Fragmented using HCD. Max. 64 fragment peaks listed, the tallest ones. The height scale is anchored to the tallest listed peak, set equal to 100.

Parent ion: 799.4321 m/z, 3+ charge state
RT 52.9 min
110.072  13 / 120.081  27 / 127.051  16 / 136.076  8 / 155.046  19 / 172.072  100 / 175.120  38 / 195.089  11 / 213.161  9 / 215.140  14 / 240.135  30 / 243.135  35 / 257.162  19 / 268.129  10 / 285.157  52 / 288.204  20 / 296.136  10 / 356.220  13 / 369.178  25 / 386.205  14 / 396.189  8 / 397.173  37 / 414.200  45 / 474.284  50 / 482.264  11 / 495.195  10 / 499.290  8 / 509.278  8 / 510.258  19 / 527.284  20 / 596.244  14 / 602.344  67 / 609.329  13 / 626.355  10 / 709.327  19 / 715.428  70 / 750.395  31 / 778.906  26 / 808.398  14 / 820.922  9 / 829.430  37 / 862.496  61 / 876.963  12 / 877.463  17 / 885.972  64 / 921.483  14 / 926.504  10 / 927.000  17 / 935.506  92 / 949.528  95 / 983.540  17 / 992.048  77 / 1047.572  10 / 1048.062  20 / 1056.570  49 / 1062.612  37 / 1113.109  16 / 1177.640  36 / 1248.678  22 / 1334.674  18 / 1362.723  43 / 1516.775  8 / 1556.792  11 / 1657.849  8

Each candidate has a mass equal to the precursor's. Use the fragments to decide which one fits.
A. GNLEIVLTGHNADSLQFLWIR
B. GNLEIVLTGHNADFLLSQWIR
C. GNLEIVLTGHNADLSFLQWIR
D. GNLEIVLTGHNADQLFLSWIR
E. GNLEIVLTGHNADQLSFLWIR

Answer: C
Ion types: b and y; matched: 24 for A, 24 for B, 27 for C, 23 for D and 23 for E.

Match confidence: very high
Identified fragments:
| m/z | ion |
|---|---|
| 175.120 | y1 |
| 288.204 | y2 |
| 474.284 | y3 |
| 602.344 | y4 |
| 715.428 | y5 |
| 862.496 | y6 |
| 949.528 | y7 |
| 1062.612 | y8 |
| 1177.640 | y9 |
| 1248.678 | y10 |
| 1362.723 | y11 |
| 750.395 | y12^2 |
| 1556.792 | y13 |
| 778.906 | y13^2 |
| 1657.849 | y14 |
| 829.430 | y14^2 |
| 885.972 | y15^2 |
| 935.506 | y16^2 |
| 992.048 | y17^2 |
| 1056.570 | y18^2 |
| 1113.109 | y19^2 |
| 172.072 | b2 |
| 285.157 | b3 |
| 414.200 | b4 |
| 527.284 | b5 |
| 626.355 | b6 |
| 1334.674 | b13 |
| 820.922 | y14-NH3^2 |
| 876.963 | y15-H2O^2 |
| 877.463 | y15-NH3^2 |
| 926.504 | y16-H2O^2 |
| 927.000 | y16-NH3^2 |
| 983.540 | y17-NH3^2 |
| 1047.572 | y18-H2O^2 |
| 1048.062 | y18-NH3^2 |
| 155.046 | b2-NH3 |
| 268.129 | b3-NH3 |
| 396.189 | b4-H2O |
| 397.173 | b4-NH3 |
| 509.278 | b5-H2O |
| 510.258 | b5-NH3 |
| 609.329 | b6-NH3 |
| 1516.775 | b15-H2O |
| 257.162 | a3 |
| 386.205 | a4 |
| 499.290 | a5 |
| 195.089 | internal GH |
| 213.161 | internal IV |
| 215.140 | internal LT |
| 243.135 | internal LE |
| 296.136 | internal TGH |
| 356.220 | internal LEI |
| 110.072 | Imm-H |
| 120.081 | Imm-F |